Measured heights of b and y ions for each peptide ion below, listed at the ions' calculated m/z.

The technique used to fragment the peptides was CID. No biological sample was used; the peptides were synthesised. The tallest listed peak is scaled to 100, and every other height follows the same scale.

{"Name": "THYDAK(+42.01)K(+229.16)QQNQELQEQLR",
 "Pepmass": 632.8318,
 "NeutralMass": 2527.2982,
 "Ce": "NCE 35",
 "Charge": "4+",
 "productMz": [239.114,273.156,288.203,337.185,372.540,379.677,393.727,402.177,415.226,416.262,458.248,495.926,517.204,522.278,538.613,545.304,558.306,579.299,581.627,588.241,590.994,622.335,643.328,647.695,662.008,671.374,673.363,686.365,705.022,707.358,709.717,743.386,747.708,758.347,764.071,785.403,786.447,807.415,809.757,871.937,885.987,915.489,928.479,992.508,1043.548,1157.591],
 "intensity": [7.00,2.00,8.00,6.00,6.00,8.00,16.00,3.00,4.00,21.00,21.00,28.00,7.00,8.00,58.98,62.01,68.02,15.00,46.00,14.00,8.00,23.00,10.00,6.00,40.99,13.00,100.00,62.99,24.00,12.00,4.00,39.99,17.00,17.00,14.00,17.00,87.01,22.00,3.00,66.99,8.00,35.01,21.00,6.00,10.00,4.00],
 "annotation": ["b2","y4(2+)","y2","y5(2+)","b7(3+)","b6(2+)","y6(2+)","b3","b8(3+)","y3","y7(2+)","b10(3+)","b4","y8(2+)","b11(3+)","y4","b7(2+)","y9(2+)","b12(3+)","b5","y12(3+)","b8(2+)","y10(2+)","y13(3+)","b14(3+)","y14(3+)","y5","b9(2+)","b15(3+)","y11(2+)","y15(3+)","b10(2+)","b16(3+)","b6","y16(3+)","b17(3+)","y6","b11(2+)","y17(3+)","b12(2+)","y12(2+)","y7","b13(2+)","b14(2+)","y8","y9"]}

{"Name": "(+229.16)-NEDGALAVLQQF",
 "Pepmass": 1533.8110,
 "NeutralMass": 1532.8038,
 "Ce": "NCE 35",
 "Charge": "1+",
 "productMz": [473.256,588.283,645.304,716.341,829.425,900.462,946.536,999.531,1112.615,1240.673,1368.732],
 "intensity": [4.00,37.99,8.00,29.00,46.00,83.01,2.00,100.00,56.01,54.00,54.00],
 "annotation": ["b2","b3","b4","b5","b6","b7","y9","b8","b9","b10","b11"]}

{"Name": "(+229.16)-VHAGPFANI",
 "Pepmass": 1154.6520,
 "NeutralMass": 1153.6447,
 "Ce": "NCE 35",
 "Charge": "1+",
 "productMz": [329.239,466.298,537.335,561.303,594.356,618.325,689.362,691.409,826.421,838.477,909.514,1023.557],
 "intensity": [5.00,39.99,56.01,5.00,35.01,14.00,6.00,2.00,100.00,34.01,60.01,77.00],
 "annotation": ["b1","b2","b3","y5","b4","y6","y7","b5","y8","b6","b7","b8"]}

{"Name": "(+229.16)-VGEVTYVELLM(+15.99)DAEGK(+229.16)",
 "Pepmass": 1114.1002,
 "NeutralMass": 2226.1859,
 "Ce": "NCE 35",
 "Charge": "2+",
 "productMz": [329.239,376.276,386.260,433.297,515.303,562.340,614.371,633.377,715.419,748.404,878.482,895.439,949.985,977.551,1008.523,1106.593,1121.607,1219.677,1250.650,1332.761,1349.718,1479.797,1512.782,1594.824,1613.829,1665.861,1712.898,1794.903,1841.940,1851.925,1898.962],
 "intensity": [6.00,8.00,4.00,43.99,48.00,16.00,29.00,100.00,26.00,26.00,45.00,22.00,6.00,62.01,22.00,29.00,7.00,50.98,30.00,48.00,22.00,8.00,15.00,39.99,22.00,8.00,10.00,16.00,1.00,4.00,7.00],
 "annotation": ["b1","y1","b2","y2","b3","y3","b4","y4","b5","y5","b6","y6","y15(2+)","b7","y7","b8","y8","b9","y9","b10","y10","b11","y11","b12","y12","b13","y13","b14","y14","b15","y15"]}

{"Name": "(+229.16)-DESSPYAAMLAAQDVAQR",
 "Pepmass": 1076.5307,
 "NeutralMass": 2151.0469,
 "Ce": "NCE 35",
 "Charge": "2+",
 "productMz": [303.178,345.197,374.215,473.283,474.240,551.787,561.272,587.306,588.310,622.824,648.304,704.356,716.369,745.357,787.406,839.914,858.443,904.436,908.420,971.527,979.457,1050.494,1102.567,1173.604,1181.535,1244.642,1294.619,1365.656,1407.705,1436.693,1504.758,1564.751,1591.790,1678.822,1679.778,1778.847,1807.864,1849.884,1977.943],
 "intensity": [1.00,15.00,3.00,60.01,35.01,1.00,22.00,1.00,4.00,2.00,45.00,2.00,11.00,5.00,31.01,2.00,54.98,4.00,34.01,36.01,47.00,70.02,30.00,49.00,38.99,27.00,40.99,30.00,8.00,15.00,100.00,6.00,29.00,36.01,54.00,8.00,18.01,5.00,11.00],
 "annotation": ["y2","b1","y3","y4","b2","y10(2+)","b3","y11(2+)","y5","y12(2+)","b4","y13(2+)","y6","b5","y7","y16(2+)","y8","y17(2+)","b6","y9","b7","b8","y10","y11","b9","y12","b10","b11","y13","b12","y14","b13","y15","y16","b14","b15","y17","b16","b17"]}

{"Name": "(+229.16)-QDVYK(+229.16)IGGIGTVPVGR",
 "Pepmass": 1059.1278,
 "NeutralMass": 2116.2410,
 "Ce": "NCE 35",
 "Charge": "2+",
 "productMz": [358.229,428.262,473.256,527.330,572.324,628.378,660.390,685.399,691.938,716.932,735.387,745.443,773.469,795.966,798.483,823.004,845.501,855.505,880.517,894.027,912.526,943.561,972.072,1025.610,1092.645,1205.729,1262.751,1319.772,1382.868,1432.856,1489.878,1545.931,1590.926,1645.000,1689.994,1760.027,1886.115,1943.137],
 "intensity": [5.00,21.00,32.01,6.00,12.00,3.00,4.00,15.00,4.00,7.00,9.00,6.00,14.00,16.00,4.00,100.00,14.00,11.00,16.00,3.00,58.01,8.00,10.00,32.01,33.01,29.00,10.00,8.00,15.00,12.00,4.00,15.00,8.00,21.00,23.00,8.00,2.00,7.00],
 "annotation": ["b1","y4","b2","y5","b3","y6","b8(2+)","y7","y12(2+)","b9(2+)","b4","b10(2+)","y13(2+)","b11(2+)","y8","y14(2+)","b12(2+)","y9","y15(2+)","b13(2+)","y10","b14(2+)","b15(2+)","y11","b5","b6","b7","b8","y12","b9","b10","y13","b11","y14","b12","y15","b14","b15"]}

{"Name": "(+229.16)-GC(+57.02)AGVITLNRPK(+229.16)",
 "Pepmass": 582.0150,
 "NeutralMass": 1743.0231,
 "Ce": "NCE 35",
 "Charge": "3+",
 "productMz": [237.168,287.192,315.218,372.240,376.276,428.782,447.222,473.328,479.306,518.259,535.848,575.281,613.893,629.430,636.358,649.411,674.349,684.885,729.427,743.473,787.433,856.557,888.481,957.604,1001.565,1070.688,1115.608],
 "intensity": [4.25,4.25,2.13,2.13,14.89,8.51,10.64,100.00,8.51,6.38,10.64,14.89,12.77,2.13,46.80,19.15,59.57,4.25,17.02,8.51,31.91,6.38,14.89,14.89,4.25,10.64,4.25],
 "annotation": ["y2(2+)","b1","y3(2+)","y4(2+)","y1","y5(2+)","b2","y2","y6(2+)","b3","y7(2+)","b4","y9(2+)","y3","b10(2+)","y10(2+)","b5","b11(2+)","y11(2+)","y4","b6","y5","b7","y6","b8","y7","b9"]}

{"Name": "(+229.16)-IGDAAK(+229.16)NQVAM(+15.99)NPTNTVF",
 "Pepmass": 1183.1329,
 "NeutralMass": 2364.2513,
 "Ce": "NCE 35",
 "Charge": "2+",
 "productMz": [343.254,400.276,515.303,586.340,657.377,678.346,713.925,787.442,792.389,844.464,854.948,890.467,892.990,939.424,943.514,983.499,1000.535,1010.461,1012.009,1014.635,1051.059,1100.594,1109.530,1128.678,1237.588,1256.736,1351.631,1355.805,1426.842,1573.877,1687.920,1708.889,1850.963],
 "intensity": [2.94,5.88,82.37,5.88,8.83,32.35,14.71,11.77,8.83,55.86,2.94,5.88,5.88,2.94,32.35,5.88,100.00,41.19,5.88,41.19,82.37,73.54,11.77,41.19,14.71,23.54,5.88,58.84,29.42,20.59,35.30,5.88,23.54],
 "annotation": ["b1","b2","b3","b4","b5","y6","b10(2+)","b11(2+)","y7","b12(2+)","y13(2+)","y14(2+)","b13(2+)","y8","b14(2+)","y16(2+)","b15(2+)","y9","y17(2+)","b6","b16(2+)","b17(2+)","y10","b7","y11","b8","y12","b9","b10","b11","b12","y13","y15"]}

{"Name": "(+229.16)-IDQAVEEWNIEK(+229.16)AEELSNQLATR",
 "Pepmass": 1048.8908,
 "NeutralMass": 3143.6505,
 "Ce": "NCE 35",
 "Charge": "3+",
 "productMz": [343.254,347.204,458.281,460.288,586.340,588.346,657.377,702.389,756.445,789.421,794.946,859.468,885.488,902.505,916.010,957.522,973.031,993.041,1014.531,1031.548,1057.562,1066.071,1122.083,1130.592,1160.591,1178.625,1195.114,1200.610,1231.628,1244.648,1279.163,1280.166,1314.653,1343.192,1344.196,1399.734,1401.709,1427.737,1435.253,1485.777,1556.779,1588.886,1717.928,1831.012],
 "intensity": [10.21,10.21,85.69,6.12,28.56,10.21,36.74,16.32,48.97,40.82,81.64,18.37,32.64,61.23,26.54,75.49,32.64,55.08,83.69,83.69,36.74,22.45,87.74,42.85,30.62,38.77,28.56,14.28,40.82,38.77,20.41,69.38,34.69,24.49,100.00,36.74,22.45,20.41,22.45,63.28,26.54,10.21,4.08,8.16],
 "annotation": ["b1","y3","b2","y4","b3","y5","b4","y6","b5","y7","y12(2+)","y13(2+)","b6","y8","y14(2+)","b12(2+)","y15(2+)","b13(2+)","b7","y9","b14(2+)","y16(2+)","b15(2+)","y17(2+)","y10","b16(2+)","y18(2+)","b8","y11","y19(2+)","b18(2+)","y20(2+)","b9","b19(2+)","y21(2+)","b20(2+)","y22(2+)","b10","b21(2+)","b22(2+)","b11","y12","y13","y14"]}

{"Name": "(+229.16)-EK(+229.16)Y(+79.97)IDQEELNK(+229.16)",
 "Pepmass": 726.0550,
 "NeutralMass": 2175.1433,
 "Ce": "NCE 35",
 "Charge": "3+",
 "productMz": [359.213,376.276,480.254,490.319,536.796,594.309,603.403,609.332,658.339,716.471,732.445,787.381,843.923,861.488,900.945,909.476,959.500,989.547,1104.573,1187.611],
 "intensity": [6.00,9.00,4.00,16.00,7.00,100.00,18.01,1.00,18.99,12.00,8.00,36.01,13.00,9.00,6.00,8.00,1.00,30.00,4.00,1.00],
 "annotation": ["b1","y1","b3(2+)","y2","b4(2+)","b5(2+)","y3","y8(2+)","b6(2+)","b2","y4","b8(2+)","b9(2+)","y5","b10(2+)","y10(2+)","b3","y6","y7","b5"]}

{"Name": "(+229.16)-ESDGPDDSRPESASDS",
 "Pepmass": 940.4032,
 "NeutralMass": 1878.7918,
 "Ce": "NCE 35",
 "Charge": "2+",
 "productMz": [359.213,446.245,561.272,595.221,618.293,692.273,707.818,715.346,786.852,830.373,848.374,887.882,935.406,945.400,1032.432,1050.433,1188.533,1319.535],
 "intensity": [10.00,7.00,100.00,5.00,5.00,8.00,17.00,2.00,2.00,72.02,8.00,5.00,4.00,11.00,4.00,15.00,3.00,25.00],
 "annotation": ["b1","b2","b3","y6","b4","y7","b11(2+)","b5","b13(2+)","b6","y8","b15(2+)","y9","b7","b8","y10","b9","y13"]}

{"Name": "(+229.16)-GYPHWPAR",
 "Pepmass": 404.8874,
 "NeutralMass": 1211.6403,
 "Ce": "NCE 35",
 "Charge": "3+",
 "productMz": [175.119,246.156,265.148,333.677,342.687,343.209,382.204,435.727,450.255,484.253,519.772,529.288,547.308,666.347,684.367],
 "intensity": [8.00,1.00,3.00,1.00,58.01,100.00,2.00,26.00,21.00,2.00,5.00,56.01,15.00,2.00,23.00],
 "annotation": ["y1","y2","y4(2+)","y5(2+)","b4(2+)","y3","y6(2+)","b5(2+)","b2","b6(2+)","b7(2+)","y4","b3","y5","b4"]}

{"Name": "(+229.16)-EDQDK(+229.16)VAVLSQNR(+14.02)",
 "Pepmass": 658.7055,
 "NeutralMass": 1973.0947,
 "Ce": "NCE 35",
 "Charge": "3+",
 "productMz": [359.213,474.240,518.268,537.795,587.329,602.298,622.848,629.396,631.352,672.382,686.909,717.325,728.924,730.421,750.938,772.440,801.458,808.452,836.470,893.491,900.526,1343.757],
 "intensity": [4.00,28.00,6.00,14.00,15.00,2.00,22.00,100.00,11.00,16.00,3.00,41.99,18.99,9.00,43.99,5.00,11.00,10.00,6.00,16.00,13.00,1.00],
 "annotation": ["b1","b2","y4","b5(2+)","b6(2+)","b3","b7(2+)","y9(2+)","y5","b8(2+)","y10(2+)","b4","b9(2+)","y6","y11(2+)","b10(2+)","y7","y12(2+)","b11(2+)","b12(2+)","y8","b8"]}

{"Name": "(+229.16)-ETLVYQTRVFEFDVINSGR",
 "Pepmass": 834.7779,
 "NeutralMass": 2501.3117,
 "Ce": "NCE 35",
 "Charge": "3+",
 "productMz": [359.213,433.215,460.260,546.299,573.345,610.845,641.825,645.368,660.380,672.413,719.875,733.914,760.395,770.399,798.435,871.969,907.463,915.960,929.483,963.535,965.495,979.017,1022.037,1035.559,1036.506,1064.583,1072.560,1092.581,1136.097,1164.607,1183.574,1282.643,1438.744],
 "intensity": [5.00,2.00,4.00,4.00,9.00,9.00,1.00,40.99,3.00,17.00,3.00,6.00,7.00,5.00,22.00,5.00,16.00,6.00,100.00,6.00,7.00,21.00,5.00,9.00,7.00,4.00,16.00,8.00,3.00,9.00,8.00,7.00,1.00],
 "annotation": ["b1","y4","b2","y5","b3","b8(2+)","y11(2+)","y6","b9(2+)","b4","y12(2+)","b10(2+)","y7","y13(2+)","b11(2+)","b12(2+)","y8","y15(2+)","b13(2+)","b6","y16(2+)","b14(2+)","y17(2+)","b15(2+)","y9","b7","y18(2+)","b16(2+)","b17(2+)","b18(2+)","y10","y11","y12"]}